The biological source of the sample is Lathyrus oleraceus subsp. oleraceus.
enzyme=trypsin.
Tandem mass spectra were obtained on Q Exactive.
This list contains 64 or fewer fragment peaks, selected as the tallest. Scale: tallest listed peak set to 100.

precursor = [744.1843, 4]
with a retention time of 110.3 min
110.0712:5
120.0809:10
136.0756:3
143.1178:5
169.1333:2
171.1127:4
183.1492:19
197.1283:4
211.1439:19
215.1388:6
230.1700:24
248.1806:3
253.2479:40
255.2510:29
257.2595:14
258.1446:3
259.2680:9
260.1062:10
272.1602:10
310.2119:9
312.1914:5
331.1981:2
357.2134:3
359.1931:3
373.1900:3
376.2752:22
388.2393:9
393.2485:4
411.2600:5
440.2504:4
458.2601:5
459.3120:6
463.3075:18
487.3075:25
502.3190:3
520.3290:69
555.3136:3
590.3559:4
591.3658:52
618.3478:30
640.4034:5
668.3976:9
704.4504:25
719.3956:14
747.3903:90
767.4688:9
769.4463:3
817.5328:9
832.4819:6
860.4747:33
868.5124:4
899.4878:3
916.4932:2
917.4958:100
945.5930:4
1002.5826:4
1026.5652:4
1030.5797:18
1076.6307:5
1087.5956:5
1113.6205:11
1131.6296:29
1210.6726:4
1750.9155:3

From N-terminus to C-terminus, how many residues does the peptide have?
It contains 25 residues.

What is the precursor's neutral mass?
A neutral mass of 2972.708 Da follows from (m/z − 1.00728) × 4.

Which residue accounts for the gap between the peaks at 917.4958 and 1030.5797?
Gap 113.0839: leucine or isoleucine (L/I), residue mass 113.0841.

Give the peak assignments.
376.2752 (y1), 463.3075 (y2), 520.3290 (y3), 591.3658 (y4), 704.4504 (y5), 817.5328 (y6), 945.5930 (y7), 1076.6307 (y8), 388.2393 (b2), 487.3075 (b3), 618.3478 (b4), 747.3903 (b5), 860.4747 (b6), 917.4958 (b7), 1030.5797 (b8), 1131.6296 (b9), 502.3190 (y3-H2O), 899.4878 (b7-H2O), 1113.6205 (b9-H2O), 1210.6726 (b10-H2O), 459.3120 (a3), 590.3559 (a4), 719.3956 (a5), 832.4819 (a6), 1002.5826 (a8), 143.1178 (internal-LG-CO), 171.1127 (internal-LG), 183.1492 (internal-PI-CO), 197.1283 (internal-IT-H2O), 211.1439 (internal-PI), 215.1388 (internal-IT), 258.1446 (internal-SGL), 260.1062 (internal-MQ), 272.1602 (internal-GIT), 310.2119 (internal-PIV), 312.1914 (internal-ITP), 357.2134 (internal-SGLV), 359.1931 (internal-TSGL), 373.1900 (internal-MQL), 411.2600 (internal-TPIV), 555.3136 (internal-PIVTSG), 230.1700 (intact tag)

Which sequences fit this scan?
(+229.16)-GTVMELGITPIVTSGLVMQLLAGSK(+229.16)
Reliability: 0.99

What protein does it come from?
Protein transport protein Sec61 subunit alpha (KIW84_042921, A0A9D4XFV2, Pisum sativum), residues 76 to 100; the same sequence is also encoded elsewhere (other genes: 1).